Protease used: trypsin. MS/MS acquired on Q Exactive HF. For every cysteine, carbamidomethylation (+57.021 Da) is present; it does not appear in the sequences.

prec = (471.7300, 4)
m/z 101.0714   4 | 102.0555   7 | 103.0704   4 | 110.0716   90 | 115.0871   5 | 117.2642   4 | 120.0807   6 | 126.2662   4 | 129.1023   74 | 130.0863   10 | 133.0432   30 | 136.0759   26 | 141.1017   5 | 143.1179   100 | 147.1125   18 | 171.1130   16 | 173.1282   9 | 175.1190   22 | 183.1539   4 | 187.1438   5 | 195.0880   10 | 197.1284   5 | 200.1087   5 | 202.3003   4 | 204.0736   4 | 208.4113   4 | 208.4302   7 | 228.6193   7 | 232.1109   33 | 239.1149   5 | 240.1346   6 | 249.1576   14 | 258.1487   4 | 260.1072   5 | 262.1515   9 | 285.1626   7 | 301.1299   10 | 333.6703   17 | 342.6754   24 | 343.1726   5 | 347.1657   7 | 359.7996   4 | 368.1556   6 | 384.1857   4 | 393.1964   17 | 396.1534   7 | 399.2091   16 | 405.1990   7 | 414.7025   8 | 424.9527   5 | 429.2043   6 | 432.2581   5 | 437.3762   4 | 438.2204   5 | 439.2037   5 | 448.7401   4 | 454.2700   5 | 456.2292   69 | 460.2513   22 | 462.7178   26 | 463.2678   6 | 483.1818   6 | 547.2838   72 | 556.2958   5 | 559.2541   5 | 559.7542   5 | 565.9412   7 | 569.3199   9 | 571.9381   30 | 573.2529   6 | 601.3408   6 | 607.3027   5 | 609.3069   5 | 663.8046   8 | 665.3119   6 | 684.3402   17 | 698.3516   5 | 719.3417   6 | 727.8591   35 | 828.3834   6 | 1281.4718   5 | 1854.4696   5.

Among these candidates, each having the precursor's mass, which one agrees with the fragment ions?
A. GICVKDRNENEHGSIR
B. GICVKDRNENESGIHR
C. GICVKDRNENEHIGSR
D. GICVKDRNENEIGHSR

It's D: GICVKDRNENEIGHSR. Matched ions (b and y): 10 for A, 9 for B, 11 for C and 14 for D.

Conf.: fairly high
Peaks accounted for: 143.1179 is a2, 110.0716 is imm(H), 456.2292 is y4, 727.8591 is y12^2+, 232.1109 is CV-CO internal, 133.0432 is imm(C(cam)), 571.9381 is y14^3+, 462.7178 is y8-NH3^2+, 175.1190 is y1, 399.2091 is y3, 171.1130 is b2, 195.0880 is GH internal, 569.3199 is y5, 262.1515 is y2, 663.8046 is y11^2+, 285.1626 is y5^2+, 228.6193 is y4^2+, 102.0555 is imm(E), 429.2043 is y14^4+, 719.3417 is y12-NH3^2+, 200.1087 is y3^2+, 698.3516 is y6, 260.1072 is CV internal, 439.2037 is b11^3+, 438.2204 is y4-H2O